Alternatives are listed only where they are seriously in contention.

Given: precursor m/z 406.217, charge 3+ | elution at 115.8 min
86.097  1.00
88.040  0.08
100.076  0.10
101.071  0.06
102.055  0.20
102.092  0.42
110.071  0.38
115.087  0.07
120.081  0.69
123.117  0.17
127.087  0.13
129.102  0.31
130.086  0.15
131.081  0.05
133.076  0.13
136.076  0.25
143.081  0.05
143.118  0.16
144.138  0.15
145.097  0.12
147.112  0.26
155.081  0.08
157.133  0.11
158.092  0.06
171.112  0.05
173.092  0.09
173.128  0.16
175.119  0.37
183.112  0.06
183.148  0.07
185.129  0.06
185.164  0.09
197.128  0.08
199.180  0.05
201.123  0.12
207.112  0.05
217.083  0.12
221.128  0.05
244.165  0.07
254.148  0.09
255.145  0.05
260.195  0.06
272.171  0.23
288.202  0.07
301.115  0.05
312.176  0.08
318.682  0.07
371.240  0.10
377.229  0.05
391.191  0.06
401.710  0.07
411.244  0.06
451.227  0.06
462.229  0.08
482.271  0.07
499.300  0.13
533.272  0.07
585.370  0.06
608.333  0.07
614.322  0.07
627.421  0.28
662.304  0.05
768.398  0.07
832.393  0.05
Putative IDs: {"ATVLAM[Oxidation]DQVPR": "very strong"}
PTMs: oxidation on M6
Matched intensity: 32%
Bonds covered: 7 of 10
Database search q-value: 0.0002
Protein: NAD(P) transhydrogenase, mitochondrial isoform X1 (nnt, A0AC58I8H8)
Residues: 168-178
Protein's organism: Danio rerio
Measured neutral mass: 1215.629 Da
Order not fixed by the main ion series: A1-T2, V3-L4, A5-M6
Labelled peaks: {"imm L/I": 86.097, "imm D": 88.040, "imm Q": 101.071, "a2": 145.097, "b2-H2O": 155.081, "y1-NH3": 158.092, "b2": 173.092, "y1": 175.119, "a3": 244.165, "b3-H2O": 254.148, "y2-NH3": 255.145, "y2": 272.171, "y3": 371.240, "y4-NH3": 482.271, "y4": 499.300, "y5": 614.322, "y7-CH4SO": 768.398, "y7": 832.393}

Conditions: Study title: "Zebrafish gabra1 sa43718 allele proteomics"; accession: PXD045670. Species: Danio rerio. Sample conditions: material: whole brain homogenate. enzyme=trypsin. The instrument was Q Exactive.